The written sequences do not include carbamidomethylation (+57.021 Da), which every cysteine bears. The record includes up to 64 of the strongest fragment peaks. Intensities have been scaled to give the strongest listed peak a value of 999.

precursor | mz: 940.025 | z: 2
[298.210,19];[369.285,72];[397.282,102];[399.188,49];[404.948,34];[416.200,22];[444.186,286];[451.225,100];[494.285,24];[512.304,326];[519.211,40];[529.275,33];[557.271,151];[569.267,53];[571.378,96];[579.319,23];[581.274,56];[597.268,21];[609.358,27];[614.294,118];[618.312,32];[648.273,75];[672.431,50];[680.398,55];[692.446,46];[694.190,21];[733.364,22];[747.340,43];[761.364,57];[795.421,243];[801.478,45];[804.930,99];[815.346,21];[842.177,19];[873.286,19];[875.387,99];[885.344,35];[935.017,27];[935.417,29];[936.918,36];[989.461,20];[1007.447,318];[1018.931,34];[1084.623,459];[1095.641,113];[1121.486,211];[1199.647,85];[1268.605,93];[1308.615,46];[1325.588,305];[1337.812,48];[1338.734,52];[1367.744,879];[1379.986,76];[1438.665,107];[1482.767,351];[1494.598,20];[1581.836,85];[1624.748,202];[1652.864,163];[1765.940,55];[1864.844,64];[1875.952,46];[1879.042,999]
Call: ILAVDPADPSVETPITIK
Probability correct: 0.99
Modifications: none | Molecular formula: C85H143N19O28 | Monoisotopic mass: 1878.0350 Da | Cleavages seen: 12 of 17 | Order not fixed by the main ion series: S10-V11, P14-K18
Fragment assignments:
| m/z | ion |
|---|---|
| 298.210 | b3 |
| 369.285 | a4 |
| 397.282 | b4 |
| 399.188 | internal-DPSV |
| 494.285 | y9^2 |
| 512.304 | b5 |
| 571.378 | y5 |
| 609.358 | b6 |
| 672.431 | y6 |
| 680.398 | b7 |
| 733.364 | y14-17^2 |
| 795.421 | b8 |
| 801.478 | y7 |
| 1084.623 | y10 |
| 1199.647 | y11 |
| 1367.744 | y13 |
| 1482.767 | y14 |
| 1581.836 | y15 |
| 1652.864 | y16 |
| 1765.940 | y17 |
| 1879.042 | precursor |

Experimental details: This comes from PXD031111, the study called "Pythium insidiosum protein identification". The biological source of the sample is Pythium sp. PV So7. Cell-free culture filtrate from Sabouraud dextrose broth cultures (7 days), concentrated, separated by SDS-PAGE, gel lanes cut and in-gel trypsin digested; nano-LC C18 (45 min gradient), micrOTOF-Q II data-dependent MS/MS; Mascot search against the Pi-S genome. The proteins underwent trypsin digestion. Mass spectrometer used: Bruker Daltonics micrOTOF series.